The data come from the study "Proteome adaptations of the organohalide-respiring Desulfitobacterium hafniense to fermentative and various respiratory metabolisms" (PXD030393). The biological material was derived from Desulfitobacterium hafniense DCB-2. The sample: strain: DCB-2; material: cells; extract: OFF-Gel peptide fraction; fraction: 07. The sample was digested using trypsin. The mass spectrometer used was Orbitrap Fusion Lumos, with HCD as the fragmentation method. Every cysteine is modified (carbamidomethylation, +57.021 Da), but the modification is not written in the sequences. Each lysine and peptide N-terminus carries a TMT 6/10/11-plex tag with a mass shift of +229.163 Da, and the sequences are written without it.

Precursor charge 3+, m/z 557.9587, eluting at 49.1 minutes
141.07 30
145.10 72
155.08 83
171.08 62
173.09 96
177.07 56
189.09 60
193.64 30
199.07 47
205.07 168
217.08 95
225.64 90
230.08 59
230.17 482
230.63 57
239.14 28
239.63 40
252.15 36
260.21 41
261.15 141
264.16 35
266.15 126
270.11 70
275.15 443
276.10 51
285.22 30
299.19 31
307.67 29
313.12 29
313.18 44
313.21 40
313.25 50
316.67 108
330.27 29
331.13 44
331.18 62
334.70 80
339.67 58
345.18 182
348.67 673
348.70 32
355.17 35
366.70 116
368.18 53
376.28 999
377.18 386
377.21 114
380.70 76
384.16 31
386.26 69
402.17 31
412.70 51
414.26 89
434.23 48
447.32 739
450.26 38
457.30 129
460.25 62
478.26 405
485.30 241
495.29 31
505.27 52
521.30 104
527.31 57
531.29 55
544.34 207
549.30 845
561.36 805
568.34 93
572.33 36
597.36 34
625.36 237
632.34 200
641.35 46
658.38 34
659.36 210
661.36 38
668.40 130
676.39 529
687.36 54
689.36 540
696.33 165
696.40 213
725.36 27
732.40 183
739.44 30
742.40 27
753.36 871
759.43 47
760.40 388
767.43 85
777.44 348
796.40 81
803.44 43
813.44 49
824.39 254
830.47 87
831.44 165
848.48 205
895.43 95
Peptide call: M(ox)TAM(ox)GAATDNAK, 0.99
PTMs: oxidation on M1 and oxidation on M4; Calculated mass: 1670.8373 Da; Precursor error: +10.1 ppm; Matched intensity: 66%; Bonds covered: 11 of 11; Species: Desulfitobacterium hafniense; Stretches of unproven order: none
Labelled peaks:
376.28 → y1
447.32 → y2
561.36 → y3
676.39 → y4
777.44 → y5
848.48 → y6
377.21 → b1
478.26 → b2
549.30 → b3
696.33 → b4
753.36 → b5
824.39 → b6
895.43 → b7
544.34 → y3-NH3
658.38 → y4-H2O
659.36 → y4-NH3
759.43 → y5-H2O
830.47 → y6-H2O
414.26 → b2-CH4SO
460.25 → b2-H2O
485.30 → b3-CH4SO
531.29 → b3-H2O
632.34 → b4-CH4SO
689.36 → b5-CH4SO
760.40 → b6-CH4SO
450.26 → a2
521.30 → a3
725.36 → a5
796.40 → a6
145.10 → internal TA-CO
155.08 → internal TA-H2O
173.09 → internal TA
177.07 → internal M(ox)G-CO
189.09 → internal TD-CO
199.07 → internal TD-H2O
205.07 → internal M(ox)G
217.08 → internal TD
230.08 → internal DN
276.10 → internal AM(ox)G
313.12 → internal TDN-H2O
331.13 → internal TDN
402.17 → internal ATDN
230.17 → tag ion